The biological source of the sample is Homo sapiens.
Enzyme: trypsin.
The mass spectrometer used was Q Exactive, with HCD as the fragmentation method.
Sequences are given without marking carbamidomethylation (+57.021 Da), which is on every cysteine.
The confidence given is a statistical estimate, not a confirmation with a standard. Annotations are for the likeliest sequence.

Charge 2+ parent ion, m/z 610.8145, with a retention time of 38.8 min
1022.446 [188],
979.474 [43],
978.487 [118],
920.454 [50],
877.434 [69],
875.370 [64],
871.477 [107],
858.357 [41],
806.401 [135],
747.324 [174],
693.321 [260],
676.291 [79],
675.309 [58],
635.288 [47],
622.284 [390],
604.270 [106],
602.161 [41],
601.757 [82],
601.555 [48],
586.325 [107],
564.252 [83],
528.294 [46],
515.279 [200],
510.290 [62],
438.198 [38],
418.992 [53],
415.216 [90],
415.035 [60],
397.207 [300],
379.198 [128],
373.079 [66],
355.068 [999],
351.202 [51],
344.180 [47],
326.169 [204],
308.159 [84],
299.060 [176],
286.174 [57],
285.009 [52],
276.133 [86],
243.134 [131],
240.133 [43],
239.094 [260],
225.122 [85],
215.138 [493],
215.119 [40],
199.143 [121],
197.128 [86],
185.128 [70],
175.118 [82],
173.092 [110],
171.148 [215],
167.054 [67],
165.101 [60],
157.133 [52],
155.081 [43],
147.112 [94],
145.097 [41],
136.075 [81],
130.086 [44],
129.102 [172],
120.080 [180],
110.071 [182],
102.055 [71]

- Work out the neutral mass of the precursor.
  1219.614 Da = 2 × (m/z − 1.00728).

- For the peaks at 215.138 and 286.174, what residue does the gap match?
  A residue mass of 71.037, that of alanine (A), matches the observed gap of 71.036.

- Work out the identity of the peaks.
  - y1 +R, 175.118
- y5, 693.321
- y6 +L, 806.401
- b2 +TL, 215.138
- b3 +A, 286.174
- b4 +E, 415.216
- b5 +L, 528.294
- y5-H2O, 675.309
- y5-NH3, 676.291
- b2-H2O, 197.128
- b4-H2O, 397.207
- b5-H2O, 510.290
- imm(E), 102.055
- imm(Y), 136.075

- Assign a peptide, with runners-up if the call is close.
  TLAELPEEYR - firm